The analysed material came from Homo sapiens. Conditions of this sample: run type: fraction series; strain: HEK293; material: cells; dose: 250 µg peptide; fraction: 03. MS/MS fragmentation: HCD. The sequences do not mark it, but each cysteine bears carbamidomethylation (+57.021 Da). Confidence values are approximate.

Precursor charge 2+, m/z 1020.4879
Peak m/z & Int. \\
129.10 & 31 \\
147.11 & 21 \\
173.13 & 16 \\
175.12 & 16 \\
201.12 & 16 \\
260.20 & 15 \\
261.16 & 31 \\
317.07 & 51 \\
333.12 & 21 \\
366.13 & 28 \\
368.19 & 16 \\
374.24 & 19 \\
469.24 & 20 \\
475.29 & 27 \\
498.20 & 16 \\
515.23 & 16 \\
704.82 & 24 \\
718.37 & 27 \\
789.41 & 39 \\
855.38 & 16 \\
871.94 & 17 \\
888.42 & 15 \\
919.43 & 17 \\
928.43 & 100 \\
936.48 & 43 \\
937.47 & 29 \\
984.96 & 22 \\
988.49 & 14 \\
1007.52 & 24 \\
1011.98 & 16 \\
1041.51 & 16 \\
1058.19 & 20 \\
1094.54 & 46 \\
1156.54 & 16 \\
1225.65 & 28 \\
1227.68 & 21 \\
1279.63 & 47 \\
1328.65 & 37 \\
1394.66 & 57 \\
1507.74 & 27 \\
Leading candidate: SLGGAM[Oxidation]IDGQSAFANETLNK, 99%
PTMs: oxidation on M6 | Chemical formula: C85H138N24O32S | Calculated mass: 2038.9630 Da | Bond coverage: 13 of 19 | Protein match: YTH domain-containing family protein 2 (YTHDF2, Q9Y5A9) | Taxon: Homo sapiens | Neutral mass: 2038.961 Da | Order not shown by the fragments: S1-L2, G3-M6, G9-Q10, N15-E16
Assignments:
- 129.10: y1-H2O
- 147.11: y1
- 173.13: a2
- 201.12: b2
- 261.16: y2
- 333.12: internal GGAM[Oxidation]
- 368.19: b5-H2O
- 374.24: y3
- 469.24: b6-CH4SO
- 475.29: y4
- 515.23: b6-H2O
- 718.37: y6
- 789.41: y7
- 928.43: b10-H2O
- 936.48: y8
- 988.49: prec-CH4SO++
- 1007.52: y9
- 1011.98: prec-NH3++
- 1094.54: y10
- 1279.63: y12
- 1394.66: y13
- 1507.74: y14